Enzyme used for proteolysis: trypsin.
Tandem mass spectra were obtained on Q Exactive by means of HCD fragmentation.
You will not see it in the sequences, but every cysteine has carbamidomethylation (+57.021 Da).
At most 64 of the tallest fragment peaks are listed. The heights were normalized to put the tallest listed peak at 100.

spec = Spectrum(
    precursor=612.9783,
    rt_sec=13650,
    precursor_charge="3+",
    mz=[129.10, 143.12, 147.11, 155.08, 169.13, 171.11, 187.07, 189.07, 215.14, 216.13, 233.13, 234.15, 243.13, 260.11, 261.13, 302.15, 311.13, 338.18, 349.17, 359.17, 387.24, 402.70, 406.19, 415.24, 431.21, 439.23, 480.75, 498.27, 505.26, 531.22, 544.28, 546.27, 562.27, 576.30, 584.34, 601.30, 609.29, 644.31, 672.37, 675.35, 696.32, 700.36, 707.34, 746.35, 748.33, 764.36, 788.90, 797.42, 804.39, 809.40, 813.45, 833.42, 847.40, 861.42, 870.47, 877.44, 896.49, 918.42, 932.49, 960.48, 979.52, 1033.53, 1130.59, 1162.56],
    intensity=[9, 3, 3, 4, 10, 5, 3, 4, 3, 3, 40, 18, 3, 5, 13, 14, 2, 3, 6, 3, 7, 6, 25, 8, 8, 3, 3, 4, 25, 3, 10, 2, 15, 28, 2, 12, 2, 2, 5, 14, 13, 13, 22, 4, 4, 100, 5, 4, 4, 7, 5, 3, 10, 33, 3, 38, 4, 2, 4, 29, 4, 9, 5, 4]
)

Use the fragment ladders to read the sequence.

For the precursor at m/z 612.9783 in charge state 3+, the neutral mass is 1835.913 Da.

y ions, from the C-terminus, starting at water plus a proton (19.018):
y1 147.11: +128.09 = K
y2 234.15: +87.04 = S
y3 349.17: +115.02 = D
y4 406.19: +57.02 = G
y5 505.26: +99.07 = V
y6 576.30: +71.04 = A
y7 707.34: +131.04 = M
y8 764.36: +57.02 = G
y9 877.44: +113.08 = L/I
y ion 1033.53: +156.09 = a gap (could be R, or G + V, in either order)
From the last y ion to the intact peptide (MH+): 803.39 = residues not identified by this step

The b ladder begins at 1.007 (a proton) and is read from the N-terminus:
b2 261.13: +260.12 = a gap (could be L/I + M(+15.99), or P + Y, in either order)
b ion 562.27: +301.14 = residues not identified by this step
b ion 675.35: +113.08 = L/I
b ion 804.39: +129.04 = E
b ion 861.42: +57.03 = G
b ion 960.48: +99.06 = V
b ion 1130.59: +170.11 = a gap (could be A + V, or G + L/I, in either order)

Partial sequence: (260.12 Da)(301.14 Da)LEGVLGMAVGDSK. Read L as L or I.

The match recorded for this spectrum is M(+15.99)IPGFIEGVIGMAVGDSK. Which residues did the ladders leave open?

M(+15.99)I weighs 260.119, for the gap of 260.12.
PGF weighs 301.143, for the gap of 301.14.
Its calculated mass is 1835.916 Da, and the precursor gives 1835.913.

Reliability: 0.99
Peaks accounted for: y1 147.11 | y2 234.15 | y3 349.17 | y4 406.19 | y5 505.26 | y6 576.30 | y7 707.34 | y8 764.36 | y9 877.44 | y9^2+ 439.23 | y11 1033.53 | y16^2+ 788.90 | b2 261.13 | b5 562.27 | b6 675.35 | b7 804.39 | b8 861.42 | b9 960.48 | b11 1130.59 | y1-H2O 129.10 | y2-H2O 216.13 | y8-H2O 746.35 | b5-CH4SO 498.27 | b8-CH4SO 797.42 | b9-CH4SO 896.49 | a2 233.13 | a8 833.42 | a9 932.49 | IG-CO internal 143.12 | PG internal 155.08 | IG internal 171.11 | EG internal 187.07 | GM internal 189.07 | GMA internal 260.11 | PGF internal 302.15 | IPGF internal 415.24 | PGFIE internal 544.28 | PGFIEG internal 601.30
Likely also present: EIFGDDIAGLISDAFEK, charge 3, m/z 613.97; its peaks: b2 243.13 | y5 609.29 | y6 696.32 | y7 809.40 | b9 918.42